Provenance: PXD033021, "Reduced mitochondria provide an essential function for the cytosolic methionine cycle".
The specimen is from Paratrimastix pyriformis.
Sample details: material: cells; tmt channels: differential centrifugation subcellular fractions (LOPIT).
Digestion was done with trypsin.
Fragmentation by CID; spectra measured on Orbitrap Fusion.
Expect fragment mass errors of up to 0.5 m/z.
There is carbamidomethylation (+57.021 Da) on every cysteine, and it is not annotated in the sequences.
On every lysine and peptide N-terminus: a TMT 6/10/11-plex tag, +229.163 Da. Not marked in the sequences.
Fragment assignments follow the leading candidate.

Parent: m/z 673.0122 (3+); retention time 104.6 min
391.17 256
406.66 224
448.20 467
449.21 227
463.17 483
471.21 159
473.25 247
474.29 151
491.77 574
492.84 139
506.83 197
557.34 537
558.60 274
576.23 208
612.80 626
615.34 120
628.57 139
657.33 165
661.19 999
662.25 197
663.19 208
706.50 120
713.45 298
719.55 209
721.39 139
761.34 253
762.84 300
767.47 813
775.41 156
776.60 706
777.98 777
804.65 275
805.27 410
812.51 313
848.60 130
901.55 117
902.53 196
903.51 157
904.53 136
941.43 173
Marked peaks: y3 at 463.17 | b8²⁺ at 506.83 | y4 at 576.23 | b11²⁺ at 657.33 | b5 at 713.45 | b12²⁺ at 721.39 | y6 at 761.34 | b13²⁺ at 777.98 | b6 at 812.51 | b7 at 941.43
Suggested sequence: IDGVVVEADEGQLCQR
Chance of being right: 90%
Modified residues: only the fixed ones; Elemental formula: C81[13C]4H142N23[15N]O30S; Theoretical neutral mass: 2016.0149 Da; Explained intensity: 24%; From protein: Microtubule-associated protein (PAPYR_2666, A0ABQ8UT06); Taxon: Paratrimastix pyriformis; Observed mass: 2016.015 Da